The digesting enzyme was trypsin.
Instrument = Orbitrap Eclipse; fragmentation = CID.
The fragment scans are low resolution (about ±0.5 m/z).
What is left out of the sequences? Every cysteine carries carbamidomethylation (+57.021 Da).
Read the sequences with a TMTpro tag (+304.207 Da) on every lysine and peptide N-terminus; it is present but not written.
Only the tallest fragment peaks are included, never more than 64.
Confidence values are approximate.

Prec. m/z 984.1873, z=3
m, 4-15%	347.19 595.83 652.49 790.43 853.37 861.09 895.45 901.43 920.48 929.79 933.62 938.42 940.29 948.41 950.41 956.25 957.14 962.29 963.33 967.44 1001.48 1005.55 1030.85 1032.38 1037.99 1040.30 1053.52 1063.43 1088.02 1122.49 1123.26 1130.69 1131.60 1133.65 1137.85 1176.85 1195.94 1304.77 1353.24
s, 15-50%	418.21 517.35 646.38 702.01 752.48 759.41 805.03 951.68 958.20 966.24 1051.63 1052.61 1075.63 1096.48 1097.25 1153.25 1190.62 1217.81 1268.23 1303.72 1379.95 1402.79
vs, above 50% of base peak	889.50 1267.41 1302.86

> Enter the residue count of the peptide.
It has 25 residues.

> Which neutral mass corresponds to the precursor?
The m/z less the proton mass (1.00728), all multiplied by 3, is 2949.540 Da.

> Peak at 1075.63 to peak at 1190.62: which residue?
gap=114.99; residue=aspartate (D); residue mass=115.03

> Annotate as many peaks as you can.
y3 347.19; y4 418.21; y5 517.35; y6 646.38; y7 759.41; y9 1001.48; y17++ 938.42; b5 790.43; b6 889.50; b8 1075.63; b9 1190.62; b11 1402.79; b12++ 752.48; b14++ 853.37; b17++ 1040.30; b18++ 1096.48; b19++ 1153.25; b20++ 1217.81; b21++ 1267.41; b22++ 1302.86; b23++ 1353.24; b24-H2O++ 1379.95; y21++ or y10 1130.69

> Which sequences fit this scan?
GTLDVVSVDLVTDSDEEILEVATAR
Conf.: 0.99